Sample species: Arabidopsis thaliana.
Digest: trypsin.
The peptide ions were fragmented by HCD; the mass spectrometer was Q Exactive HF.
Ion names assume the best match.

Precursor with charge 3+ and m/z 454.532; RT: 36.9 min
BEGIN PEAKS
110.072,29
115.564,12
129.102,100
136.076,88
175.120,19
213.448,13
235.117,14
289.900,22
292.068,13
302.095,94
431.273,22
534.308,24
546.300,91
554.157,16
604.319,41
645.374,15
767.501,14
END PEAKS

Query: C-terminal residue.
R = arginine.

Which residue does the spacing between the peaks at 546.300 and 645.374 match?
A difference of 99.074 is observed; it matches valine (V), residue mass 99.068.

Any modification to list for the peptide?
Yes, the peptide bears carbamidomethylation on C1.

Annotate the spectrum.
175.12: y1 +R, 431.27: y4 +AGK, 546.30: y5 +D, 645.37: y6 +V, 554.16: b4, 136.08: imm. Y

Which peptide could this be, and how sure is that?
C[Carbamidomethyl]DDYYVDAGKR
Est. probability: 99%
Alternatives: n/a

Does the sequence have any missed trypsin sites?
Yes: after K10 (1 in all).

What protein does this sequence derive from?
(thale cress) hypothetical protein (AT9943_LOCUS15640, A0A7G2F313), residues 334 to 344 (shared; other genes: 4).

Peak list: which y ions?
y1, y4, y5 and y6.

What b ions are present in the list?
b4.